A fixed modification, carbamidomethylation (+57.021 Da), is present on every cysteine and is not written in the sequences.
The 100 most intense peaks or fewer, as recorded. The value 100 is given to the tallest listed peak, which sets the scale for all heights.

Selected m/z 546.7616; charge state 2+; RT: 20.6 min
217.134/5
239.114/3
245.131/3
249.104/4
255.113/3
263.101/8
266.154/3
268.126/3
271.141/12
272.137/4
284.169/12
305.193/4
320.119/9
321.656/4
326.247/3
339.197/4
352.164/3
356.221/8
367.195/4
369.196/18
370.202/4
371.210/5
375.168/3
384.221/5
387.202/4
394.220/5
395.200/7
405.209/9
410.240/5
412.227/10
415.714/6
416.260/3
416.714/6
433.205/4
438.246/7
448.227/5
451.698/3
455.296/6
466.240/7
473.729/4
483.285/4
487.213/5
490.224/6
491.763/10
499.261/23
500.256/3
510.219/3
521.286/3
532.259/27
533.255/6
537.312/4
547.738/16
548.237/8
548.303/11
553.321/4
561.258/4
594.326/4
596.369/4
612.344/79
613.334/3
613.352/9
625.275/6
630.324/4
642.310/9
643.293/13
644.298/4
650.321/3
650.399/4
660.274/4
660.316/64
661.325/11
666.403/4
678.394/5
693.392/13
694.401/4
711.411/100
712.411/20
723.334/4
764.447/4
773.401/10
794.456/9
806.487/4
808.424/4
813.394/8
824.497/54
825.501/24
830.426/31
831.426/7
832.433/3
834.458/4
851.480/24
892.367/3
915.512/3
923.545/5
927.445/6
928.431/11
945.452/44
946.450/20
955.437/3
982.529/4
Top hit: FDGLQYGHR
P(correct): 99%
Modified residues: none
Precursor mass error: -5.7 ppm
Bonds covered: 6 of 8
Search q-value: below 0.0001
Protein's organism: Homo sapiens
Residues the ladder does not order: G7-R9
Identified fragments:
369.196 y3
532.259 y4
660.316 y5
773.401 y6
387.202 y6^2+
830.426 y7
415.714 y7^2+
945.452 y8
263.101 b2
320.119 b3
433.205 b4
561.258 b5
643.293 y5-NH3
813.394 y7-NH3
927.445 y8-H2O
405.209 a4
370.202 y3 iso1
644.298 y5-NH3 iso1
661.325 y5 iso1
831.426 y7 iso1
832.433 y7 iso2
946.450 y8 iso1

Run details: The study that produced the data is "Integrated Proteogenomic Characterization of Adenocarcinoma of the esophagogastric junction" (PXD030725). Sample from Homo sapiens. The sample: material: esophagogastric junction tissue. The protein sample was treated with trypsin for digestion. Note that the instrument was autoflex.